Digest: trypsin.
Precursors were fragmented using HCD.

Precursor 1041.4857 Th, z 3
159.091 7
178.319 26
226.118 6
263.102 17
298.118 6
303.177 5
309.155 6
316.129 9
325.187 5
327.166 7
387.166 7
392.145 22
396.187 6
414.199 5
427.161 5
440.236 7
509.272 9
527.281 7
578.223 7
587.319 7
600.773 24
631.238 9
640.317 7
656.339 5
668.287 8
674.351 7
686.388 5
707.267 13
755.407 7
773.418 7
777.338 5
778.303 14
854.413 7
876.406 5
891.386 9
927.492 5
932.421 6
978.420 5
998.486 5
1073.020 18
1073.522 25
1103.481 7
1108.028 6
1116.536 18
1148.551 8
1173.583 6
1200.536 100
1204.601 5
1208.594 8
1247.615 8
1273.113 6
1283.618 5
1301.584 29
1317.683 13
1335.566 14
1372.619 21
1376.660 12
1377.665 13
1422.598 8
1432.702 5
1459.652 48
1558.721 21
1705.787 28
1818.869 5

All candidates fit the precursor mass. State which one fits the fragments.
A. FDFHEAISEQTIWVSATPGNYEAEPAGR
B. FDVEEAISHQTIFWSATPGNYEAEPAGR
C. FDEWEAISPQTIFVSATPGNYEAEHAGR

FDEWEAISPQTIFVSATPGNYEAEHAGR (C). The matched b and y ions number 2 for A, 3 for B and 24 for C.

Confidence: near certain
What each peak is:
- Imm-W, 159.09
- int. PQ, 226.12
- b2, 263.10
- int. EW-H2O, 298.12
- y3, 303.18
- int. PQT-H2O, 309.16
- int. EW, 316.13
- int. PQT, 327.17
- int. WEA, 387.17
- b3, 392.15
- int. SPQT, 414.20
- y4, 440.24
- b4, 578.22
- int. PQTIF, 587.32
- y11^2+, 600.77
- y6, 640.32
- int. PQTIFV, 686.39
- b5, 707.27
- b6, 778.30
- b7, 891.39
- y8, 932.42
- b8, 978.42
- y20^2+, 1073.02
- y20^2+ isotope, 1073.52
- y10, 1103.48
- y21-NH3^2+, 1108.03
- y21^2+, 1116.54
- y11, 1200.54
- y23^2+, 1208.59
- y24^2+, 1273.11
- y12, 1301.58
- y13, 1372.62
- y14, 1459.65
- y15, 1558.72
- y16, 1705.79
- y17, 1818.87